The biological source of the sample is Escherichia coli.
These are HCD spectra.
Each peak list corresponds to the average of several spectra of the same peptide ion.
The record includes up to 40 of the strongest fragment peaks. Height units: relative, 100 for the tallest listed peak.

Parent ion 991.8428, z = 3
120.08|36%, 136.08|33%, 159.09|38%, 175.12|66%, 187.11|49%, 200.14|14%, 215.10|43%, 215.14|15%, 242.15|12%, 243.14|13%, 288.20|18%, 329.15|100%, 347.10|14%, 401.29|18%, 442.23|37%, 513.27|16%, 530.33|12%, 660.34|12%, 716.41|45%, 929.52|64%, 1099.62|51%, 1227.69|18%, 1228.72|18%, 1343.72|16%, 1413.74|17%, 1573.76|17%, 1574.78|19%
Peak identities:
y1 175.12
y2 288.20
y3 401.29
y4 530.33
y5 716.41
y7 929.52
y9 1099.62
y10 1227.69
y12 1413.74
y13 1573.76
b2 215.10
b3 329.15
b4 442.23
b5 513.27
b6 660.34
a2 187.11
EL-CO internal 215.14
EL internal 243.14
C[+57.0215]AD internal 347.10
imm. F 120.08
imm. W 159.09
y13 isotope 1574.78
Peptide: DVNIAFANELSLIC[+57.0215]ADQGINVWELIR, 0.99
Modified residues: carbamidomethylation on C14
Theoretical neutral mass: 2972.5066 Da
Share of listed intensity explained: 88%
Bond coverage: 15 of 25
Source protein: UDP-N-acetyl-D-mannosamine dehydrogenase (wecC, P27829)
Location: 220-245
Taxon: Escherichia coli